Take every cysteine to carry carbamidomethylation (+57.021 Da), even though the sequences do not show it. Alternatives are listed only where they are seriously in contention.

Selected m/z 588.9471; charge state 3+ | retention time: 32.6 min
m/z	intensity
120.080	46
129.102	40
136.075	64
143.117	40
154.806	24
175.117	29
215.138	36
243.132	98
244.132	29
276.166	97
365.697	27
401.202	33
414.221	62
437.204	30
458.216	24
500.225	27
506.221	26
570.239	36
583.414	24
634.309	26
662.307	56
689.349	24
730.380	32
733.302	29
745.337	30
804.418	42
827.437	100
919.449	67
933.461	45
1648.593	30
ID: HNGFNYIDGLKDDTR (99%)
Formula: C76H113N23O26 | Calculated mass: 1763.8227 Da | Bonds covered: 8 of 14 | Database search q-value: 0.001 | Source protein: NADH dehydrogenase [ubiquinone] 1 alpha subcomplex subunit 10, mitochondrial (nuo-4, Q21233) | Position in protein: 51-65 | Organism: Caenorhabditis elegans | Residues the ladder does not order: H1-N5, G9-L10
Ions assigned: 120.080 is imm. F | 136.075 is imm. Y | 175.117 is y1+ | 276.166 is y2+ | 506.221 is y4+ | 570.239 is b5+ | 634.309 is y5+ | 730.380 is y6-NH3+ | 733.302 is b6+ | 745.337 is b13++ | 804.418 is y7+ | 919.449 is y8+

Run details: Species sampled: Caenorhabditis elegans. Sample conditions: material: embryos; treatment: heat stress (26 °C); extract: GFP-Trap immunoprecipitation. Digestion of the proteins employed trypsin. Recorded with HCD fragmentation (instrument: Orbitrap Exploris 480).